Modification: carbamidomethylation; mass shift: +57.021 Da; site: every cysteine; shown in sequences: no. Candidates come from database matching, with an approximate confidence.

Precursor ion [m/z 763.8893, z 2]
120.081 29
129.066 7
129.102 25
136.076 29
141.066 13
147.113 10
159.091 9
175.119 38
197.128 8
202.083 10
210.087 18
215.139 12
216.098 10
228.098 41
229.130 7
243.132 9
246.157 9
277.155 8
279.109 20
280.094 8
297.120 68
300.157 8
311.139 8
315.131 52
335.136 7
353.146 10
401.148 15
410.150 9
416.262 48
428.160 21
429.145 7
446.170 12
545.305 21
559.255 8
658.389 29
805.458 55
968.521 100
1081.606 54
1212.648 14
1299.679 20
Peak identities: 120.081 Imm-F, 136.076 Imm-Y, 175.119 y1, 202.083 int NS, 210.087 b2-18, 215.139 int LE-28, 228.098 b2, 229.130 y2-17, 243.132 int LE, 246.157 y2, 277.155 int LY, 297.120 b3-18, 300.157 int LEG, 311.139 int YF, 315.131 b3, 416.262 y4, 428.160 b4-18, 429.145 b4-17, 446.170 b4, 545.305 y5, 559.255 b5, 658.389 y6, 805.458 y7, 968.521 y8, 1081.606 y9, 1212.648 y10, 1299.679 y11
Possible peptides:
1. [+42.0106]-ANSMLYFLEGLAR [0.85]
Elemental formula: C69H107N17O20S
Monoisotopic mass: 1525.7599 Da
Precursor error: +2.7 ppm
Backbone bonds with an ion: 10 of 12
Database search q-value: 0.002
Source protein: Methyl-accepting chemotaxis protein (TDE_0484, Q73QF9)
Observed mass: 1525.764 Da
Stretches of unproven order: A1-N2, G10-L11

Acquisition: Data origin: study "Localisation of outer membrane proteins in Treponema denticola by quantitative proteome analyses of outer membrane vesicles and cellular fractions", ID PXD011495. Taxon: Treponema denticola ATCC 35405. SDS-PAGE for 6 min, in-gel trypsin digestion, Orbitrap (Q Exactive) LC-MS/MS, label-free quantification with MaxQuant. Conditions of this sample: strain: ATCC 35405. The protease here was trypsin. Peptides were fragmented with HCD and the spectra were recorded on Q Exactive.